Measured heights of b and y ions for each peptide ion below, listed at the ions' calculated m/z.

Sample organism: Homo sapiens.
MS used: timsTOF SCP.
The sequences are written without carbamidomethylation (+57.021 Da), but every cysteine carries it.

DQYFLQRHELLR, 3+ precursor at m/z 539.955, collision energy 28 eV
(401.287, 36) y3
(407.156, 28) b3
(476.238, 27) b7^2
(476.278, 17) y7^2
(530.330, 35) y4
(532.820, 83) y8^2
(606.354, 40) y9^2
(667.389, 48) y5
(687.886, 100) y10^2
(951.468, 8) b7

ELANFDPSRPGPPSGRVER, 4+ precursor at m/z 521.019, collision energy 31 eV
(304.162, 58) y2
(314.171, 61) b3
(403.230, 52) y3
(428.214, 100) b4
(477.759, 66) y9^2
(526.286, 66) y10^2
(559.331, 43) y4
(616.353, 32) y5
(696.379, 37) y13^2
(761.868, 30) b15^2
(800.437, 61) y7
(827.426, 82) y15^2
(897.490, 59) y8

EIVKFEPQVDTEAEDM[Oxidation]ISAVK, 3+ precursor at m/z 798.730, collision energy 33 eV
(243.134, 69) b2
(246.181, 52) y2
(404.250, 45) y4
(454.723, 69) y8^2
(486.263, 66) b8^2
(535.798, 81) b9^2
(708.356, 60) b12^2
(712.335, 69) y13^2
(746.408, 40) b6
(779.397, 28) y7
(808.396, 58) b14^2
(824.890, 100) y15^2
(843.461, 31) b7
(908.439, 47) y8
(939.427, 49) b16^2
(971.520, 32) b8
(979.477, 27) y9
(1108.519, 45) y10
(1209.567, 21) y11